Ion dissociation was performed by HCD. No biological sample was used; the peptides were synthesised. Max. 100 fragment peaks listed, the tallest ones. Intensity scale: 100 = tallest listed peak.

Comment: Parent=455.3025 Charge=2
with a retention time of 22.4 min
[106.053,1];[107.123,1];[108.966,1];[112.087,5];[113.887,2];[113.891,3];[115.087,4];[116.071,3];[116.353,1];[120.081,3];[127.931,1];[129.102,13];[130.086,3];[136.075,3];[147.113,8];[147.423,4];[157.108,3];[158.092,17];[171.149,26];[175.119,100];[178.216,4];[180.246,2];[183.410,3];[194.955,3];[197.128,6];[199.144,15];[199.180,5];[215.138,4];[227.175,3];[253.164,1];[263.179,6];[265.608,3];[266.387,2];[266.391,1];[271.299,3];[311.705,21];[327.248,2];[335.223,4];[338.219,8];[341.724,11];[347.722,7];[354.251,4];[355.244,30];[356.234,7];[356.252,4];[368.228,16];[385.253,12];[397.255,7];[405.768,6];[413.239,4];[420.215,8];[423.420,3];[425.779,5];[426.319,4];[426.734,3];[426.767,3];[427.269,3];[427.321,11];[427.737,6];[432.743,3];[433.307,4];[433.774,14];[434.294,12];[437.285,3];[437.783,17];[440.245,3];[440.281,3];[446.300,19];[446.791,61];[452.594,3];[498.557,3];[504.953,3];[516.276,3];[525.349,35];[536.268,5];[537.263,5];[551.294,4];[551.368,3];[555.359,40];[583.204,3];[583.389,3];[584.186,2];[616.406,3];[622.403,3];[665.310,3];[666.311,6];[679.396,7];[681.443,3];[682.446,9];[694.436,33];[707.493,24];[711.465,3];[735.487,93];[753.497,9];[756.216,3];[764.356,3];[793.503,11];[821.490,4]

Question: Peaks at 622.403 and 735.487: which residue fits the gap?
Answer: The gap comes to 113.084. The residue that fits is leucine or isoleucine (L/I), residue mass 113.084.

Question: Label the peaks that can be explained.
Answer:
112.087 → imm(R-17)
157.108 → y_1-18
158.092 → y_1-17
171.149 → a_2
175.119 → y_1
199.144 → b_2
263.179 → b_5(2+)
311.705 → b_6(2+)
327.248 → a_3
338.219 → b_3-17
347.722 → y_6-17(2+)
355.244 → b_3
356.234 → y_6(2+)
368.228 → y_3-17
385.253 → y_3
397.255 → y_7-17(2+)
405.768 → y_7(2+)
437.285 → b_4-17
446.300 → parent-18(2+)
446.791 → parent-17(2+)
525.349 → b_5
555.359 → y_5
622.403 → b_6
694.436 → y_6-17
707.493 → a_7
711.465 → y_6
735.487 → b_7
793.503 → y_7-17

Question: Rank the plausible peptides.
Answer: VVRVAPLR
Reliability: 98%
Could also be: none found

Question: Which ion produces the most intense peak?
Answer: The peak at m/z 175.119 is the ion y_1, which here means the last residue (R), charge 1+.

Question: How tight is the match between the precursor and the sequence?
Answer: Error -1.7 ppm vs. calculated m/z 455.3033.